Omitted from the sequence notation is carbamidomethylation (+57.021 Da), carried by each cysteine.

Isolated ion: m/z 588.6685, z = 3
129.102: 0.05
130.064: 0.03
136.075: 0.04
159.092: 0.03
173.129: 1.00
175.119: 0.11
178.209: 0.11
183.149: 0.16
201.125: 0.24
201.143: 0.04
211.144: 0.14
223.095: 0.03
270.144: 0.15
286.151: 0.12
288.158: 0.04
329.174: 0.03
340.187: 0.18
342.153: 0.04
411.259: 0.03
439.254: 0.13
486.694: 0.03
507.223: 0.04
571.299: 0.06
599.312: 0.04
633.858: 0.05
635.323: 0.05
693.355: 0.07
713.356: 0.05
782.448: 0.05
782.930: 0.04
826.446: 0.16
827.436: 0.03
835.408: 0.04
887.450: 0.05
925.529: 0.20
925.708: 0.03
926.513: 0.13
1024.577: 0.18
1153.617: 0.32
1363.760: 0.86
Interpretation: SISLPLEVVLNHSEVK
Confidence: high, 99%
Chemical formula: C79H134N20O25
Theoretical neutral mass: 1762.9829 Da
Intensity explained: 78%
Backbone bonds with an ion: 10 of 15
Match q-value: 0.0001
Protein: Translation initiation factor eIF2B subunit epsilon (LOC113508379, A0A7E5X1X5)
Observed mass: 1762.984 Da
Residues the ladder does not order: S1-I2, H12-K16
Assigned peaks: a2 173.129; y12 1363.760; y10 1153.617; b2 201.125; y8 925.529; internal PLE 340.187; y9 1024.577; internal LP-28 183.149; y7 826.446; b3-18 270.144; internal LP 211.144; internal PLEV 439.254; y11^2+ 633.858; y6 713.356; y1-18 129.102; y14^2+ 782.448; b3 288.158; y5 599.312; internal ISLP 411.259

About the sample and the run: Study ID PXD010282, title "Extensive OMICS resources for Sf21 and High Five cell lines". Organisms in this study: Spodoptera frugiperda and Trichoplusia ni. Experimental condition: strain: High Five; material: cells; extract: tryptic peptides, high pH reversed-phase prefractionated; method: MaxQuant Andromeda peak list, HCD FTMS. Digestion was done with trypsin. Charge deconvolution was applied to those fragments whose charge was readable.